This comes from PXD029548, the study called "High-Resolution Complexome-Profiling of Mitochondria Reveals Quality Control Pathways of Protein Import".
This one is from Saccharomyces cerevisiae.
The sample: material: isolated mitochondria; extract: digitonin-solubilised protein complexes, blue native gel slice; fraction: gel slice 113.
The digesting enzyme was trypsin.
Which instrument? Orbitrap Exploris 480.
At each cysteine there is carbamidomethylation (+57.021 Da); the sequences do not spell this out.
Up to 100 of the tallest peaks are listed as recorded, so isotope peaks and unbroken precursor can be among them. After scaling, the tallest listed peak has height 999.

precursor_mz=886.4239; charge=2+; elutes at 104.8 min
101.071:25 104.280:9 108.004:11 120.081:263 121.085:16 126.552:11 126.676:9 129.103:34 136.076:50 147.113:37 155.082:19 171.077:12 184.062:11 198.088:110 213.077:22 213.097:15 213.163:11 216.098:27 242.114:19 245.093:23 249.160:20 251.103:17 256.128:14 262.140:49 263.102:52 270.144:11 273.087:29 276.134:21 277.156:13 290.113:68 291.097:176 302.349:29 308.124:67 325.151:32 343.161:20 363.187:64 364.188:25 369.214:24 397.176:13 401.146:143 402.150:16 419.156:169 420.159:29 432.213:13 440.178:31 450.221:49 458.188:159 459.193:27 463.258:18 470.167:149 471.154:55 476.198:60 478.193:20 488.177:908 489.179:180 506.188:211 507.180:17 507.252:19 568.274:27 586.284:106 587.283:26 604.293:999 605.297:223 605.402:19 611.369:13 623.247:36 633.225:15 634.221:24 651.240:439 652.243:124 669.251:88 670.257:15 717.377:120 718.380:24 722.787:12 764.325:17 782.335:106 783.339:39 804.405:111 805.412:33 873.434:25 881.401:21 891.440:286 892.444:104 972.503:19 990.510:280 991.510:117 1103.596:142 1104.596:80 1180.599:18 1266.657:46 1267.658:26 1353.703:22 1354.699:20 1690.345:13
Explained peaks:
m/z 604.293: y6
m/z 488.177: b4-H2O
m/z 651.240: b5-H2O
m/z 891.440: y9
m/z 990.510: y10
m/z 120.081: immonium F
m/z 605.297: y6 isotope
m/z 506.188: b4
m/z 489.179: b4-H2O isotope
m/z 291.097: b2
m/z 419.156: b3
m/z 458.188: int(PGSTD)
m/z 401.146: b3-H2O
m/z 1103.596: y11
m/z 652.243: b5-H2O isotope
m/z 717.377: y7
m/z 991.510: y10 isotope
m/z 804.405: y8
m/z 198.088: int(QS-H2O)
m/z 782.335: b6
m/z 586.284: y6-H2O
m/z 892.444: y9 isotope
m/z 669.251: b5
m/z 1104.596: y11 isotope
m/z 363.187: y3
m/z 263.102: a2
m/z 136.076: immonium Y
m/z 262.140: y2
m/z 450.221: y4
m/z 1266.657: y12
m/z 783.339: b6 isotope
m/z 147.113: y1
m/z 129.103: y1-H2O
m/z 805.412: y8 isotope
m/z 273.087: b2-H2O
m/z 420.159: b3 isotope
m/z 216.098: int(QS)
m/z 459.193: int(PGSTD) isotope
m/z 587.283: y6-H2O isotope
m/z 1267.658: y12 isotope
m/z 101.071: immonium Q
m/z 873.434: y9-H2O
m/z 364.188: int(SYI)
m/z 718.380: y7 isotope
m/z 276.134: int(FQ)
m/z 881.401: b7
m/z 343.161: int(PGST)
m/z 249.160: int(YI-CO)
m/z 478.193: a4
m/z 155.082: int(PG)
m/z 972.503: y10-H2O
m/z 242.114: int(PGS)
m/z 463.258: int(SYIV)
m/z 764.325: b6-H2O
m/z 251.103: int(SY)
m/z 402.150: b3-H2O isotope
m/z 121.085: immonium F isotope
m/z 670.257: b5 isotope
m/z 432.213: y4-H2O
m/z 277.156: int(YI)
Ranked matches:
#1 (fo)-DFQSYIVSSLPGSTDK | fairly high, 85%
Precursor mass error: +1.1 ppm; From protein: Cytochrome b-c1 complex subunit 1, mitochondrial (COR1, P07256); Organism: Saccharomyces cerevisiae; Residues whose order the peaks leave open: D1-F2, P11-G12